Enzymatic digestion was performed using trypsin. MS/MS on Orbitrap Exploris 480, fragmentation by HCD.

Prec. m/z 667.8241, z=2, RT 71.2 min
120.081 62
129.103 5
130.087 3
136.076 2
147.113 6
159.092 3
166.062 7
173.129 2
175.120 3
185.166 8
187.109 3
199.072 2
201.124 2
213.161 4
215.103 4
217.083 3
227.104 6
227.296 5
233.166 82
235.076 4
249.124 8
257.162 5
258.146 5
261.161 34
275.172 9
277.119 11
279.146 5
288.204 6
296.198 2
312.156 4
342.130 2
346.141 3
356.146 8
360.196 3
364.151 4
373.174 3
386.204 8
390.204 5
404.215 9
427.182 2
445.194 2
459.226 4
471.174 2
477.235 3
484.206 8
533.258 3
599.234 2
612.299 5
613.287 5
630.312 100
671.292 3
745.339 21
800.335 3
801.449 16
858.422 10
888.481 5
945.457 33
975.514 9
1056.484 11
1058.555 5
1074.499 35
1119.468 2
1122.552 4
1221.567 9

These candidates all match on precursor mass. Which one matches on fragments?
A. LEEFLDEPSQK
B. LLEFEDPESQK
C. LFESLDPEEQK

C - LFESLDPEEQK. Series b and y, matched ions: 3 for A, 3 for B and 14 for C.

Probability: 0.99
Ion assignments: 147.113 -> y1, 275.172 -> y2, 404.215 -> y3, 533.258 -> y4, 630.312 -> y5, 745.339 -> y6, 373.174 -> y6^2, 858.422 -> y7, 945.457 -> y8, 1074.499 -> y9, 1221.567 -> y10, 261.161 -> b2, 390.204 -> b3, 477.235 -> b4, 129.103 -> y1-18, 130.087 -> y1-17, 257.162 -> y2-18, 258.146 -> y2-17, 386.204 -> y3-18, 612.299 -> y5-18, 613.287 -> y5-17, 1056.484 -> y9-18, 459.226 -> b4-18, 233.166 -> a2, 173.129 -> internal-SL-28, 199.072 -> internal-ES-18, 201.124 -> internal-SL, 217.083 -> internal-ES, 227.104 -> internal-PE, 249.124 -> internal-FE-28, 277.119 -> internal-FE, 342.130 -> internal-DPE, 346.141 -> internal-FES-18, 356.146 -> internal-PEE, 364.151 -> internal-FES, 445.194 -> internal-ESLD, 471.174 -> internal-DPEE, 484.206 -> internal-PEEQ, 120.081 -> imm F